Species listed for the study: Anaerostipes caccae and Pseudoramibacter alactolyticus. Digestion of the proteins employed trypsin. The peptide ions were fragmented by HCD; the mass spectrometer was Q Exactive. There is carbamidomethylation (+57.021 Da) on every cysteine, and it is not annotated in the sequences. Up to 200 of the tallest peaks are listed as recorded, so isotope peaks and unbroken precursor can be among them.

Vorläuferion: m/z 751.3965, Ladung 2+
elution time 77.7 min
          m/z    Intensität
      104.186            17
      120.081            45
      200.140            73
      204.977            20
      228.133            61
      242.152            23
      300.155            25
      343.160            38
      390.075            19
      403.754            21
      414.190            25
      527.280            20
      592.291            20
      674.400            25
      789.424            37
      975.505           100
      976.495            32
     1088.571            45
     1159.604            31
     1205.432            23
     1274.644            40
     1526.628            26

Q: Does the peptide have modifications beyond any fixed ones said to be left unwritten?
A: Nope.

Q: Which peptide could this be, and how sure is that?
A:
- NLDALWDALMAIR, 99%

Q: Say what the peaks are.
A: 975.51 y8, 200.14 a2, 228.13 b2, 1274.64 y11, 343.16 b3, 789.42 y7, 674.40 y6, 300.16 int LDA, 414.19 b4, 527.28 b5

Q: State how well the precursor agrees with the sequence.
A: By calculation the m/z is 751.3952, which means an error of +1.7 ppm.